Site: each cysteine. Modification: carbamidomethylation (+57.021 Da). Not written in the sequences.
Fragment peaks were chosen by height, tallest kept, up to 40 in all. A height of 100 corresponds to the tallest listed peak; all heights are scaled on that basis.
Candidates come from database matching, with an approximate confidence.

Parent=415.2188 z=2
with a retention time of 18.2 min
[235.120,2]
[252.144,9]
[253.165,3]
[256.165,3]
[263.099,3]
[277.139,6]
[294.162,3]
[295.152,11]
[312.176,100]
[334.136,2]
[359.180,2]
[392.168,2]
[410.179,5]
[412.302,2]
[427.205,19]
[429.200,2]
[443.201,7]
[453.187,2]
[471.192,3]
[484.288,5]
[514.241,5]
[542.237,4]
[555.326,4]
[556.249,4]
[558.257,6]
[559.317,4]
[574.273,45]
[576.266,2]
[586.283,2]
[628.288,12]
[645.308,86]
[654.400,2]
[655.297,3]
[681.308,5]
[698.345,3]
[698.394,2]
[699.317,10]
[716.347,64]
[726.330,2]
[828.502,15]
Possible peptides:
- LAAFDHR (99%)
Explained intensity: 75%; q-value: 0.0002; From protein: NAD-specific glutamate dehydrogenase GdhZ (gdhZ, A0A0H3C571); Position in protein: 994-1000; Precursor neutral mass: 828.423 Da; Order not shown by the fragments: H6-R7
Assigned peaks: 312.176 (y(2)), 645.308 (y(5)), 716.347 (y(6)), 574.273 (y(4)), 427.205 (y(3)), 628.288 (y(5)-NH3), 295.152 (y(2)-NH3), 699.317 (y(6)-NH3), 410.179 (y(3)-NH3), 256.165 (b(3))

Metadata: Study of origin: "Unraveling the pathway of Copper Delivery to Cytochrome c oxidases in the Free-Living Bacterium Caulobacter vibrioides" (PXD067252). The sample analysed here came from Caulobacter vibrioides NA1000. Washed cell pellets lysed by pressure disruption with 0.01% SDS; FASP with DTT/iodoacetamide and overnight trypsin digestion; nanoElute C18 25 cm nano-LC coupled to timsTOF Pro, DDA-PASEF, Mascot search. Sample conditions: strain: NA1000; material: whole cells. Digestion of the proteins employed trypsin. Acquisition instrument: timsTOF Pro.